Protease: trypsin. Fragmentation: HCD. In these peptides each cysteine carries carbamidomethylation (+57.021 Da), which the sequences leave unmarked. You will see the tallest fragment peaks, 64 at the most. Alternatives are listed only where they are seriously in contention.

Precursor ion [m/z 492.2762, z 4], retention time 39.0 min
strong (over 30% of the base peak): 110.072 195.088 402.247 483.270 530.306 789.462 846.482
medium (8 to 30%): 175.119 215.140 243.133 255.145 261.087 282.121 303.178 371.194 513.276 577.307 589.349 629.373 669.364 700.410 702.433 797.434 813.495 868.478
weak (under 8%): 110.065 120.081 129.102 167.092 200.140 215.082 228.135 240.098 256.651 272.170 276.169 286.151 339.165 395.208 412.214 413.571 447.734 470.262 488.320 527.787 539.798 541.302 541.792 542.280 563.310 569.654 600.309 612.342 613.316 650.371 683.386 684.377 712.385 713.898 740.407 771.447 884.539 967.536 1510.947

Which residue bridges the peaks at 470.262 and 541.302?
The match is alanine (A): gap 71.040, residue mass 71.037.

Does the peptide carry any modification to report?
Modifications to report: none.

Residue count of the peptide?
Length: 17 residues.

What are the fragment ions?
175.12 = y1 | 303.18 = y2 | 402.25 = y3 | 530.31 = y4 | 629.37 = y5 | 700.41 = y6 | 813.50 = y7 | 884.54 = y8 | 243.13 = b2 | 371.19 = b3 | 470.26 = b4 | 541.30 = b5 | 541.79 = b9^2 | 577.31 = b10^2 | 669.36 = b12^2 | 286.15 = y2-NH3 | 513.28 = y4-NH3 | 612.34 = y5-NH3 | 683.39 = y6-NH3 | 740.41 = y13-NH3^2 | 215.14 = a2 | 200.14 = int(QV-CO) | 228.14 = int(QV) | 276.17 = int(FK) | 110.07 = imm H | 120.08 = imm F

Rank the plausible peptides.
LEQVAFKEHALAVQVQR (99%)

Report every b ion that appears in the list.
b2, b3, b4, b5, b9, b10 and b12.

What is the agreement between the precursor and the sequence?
m/z (calc) = 492.2772; error = -2.0 ppm.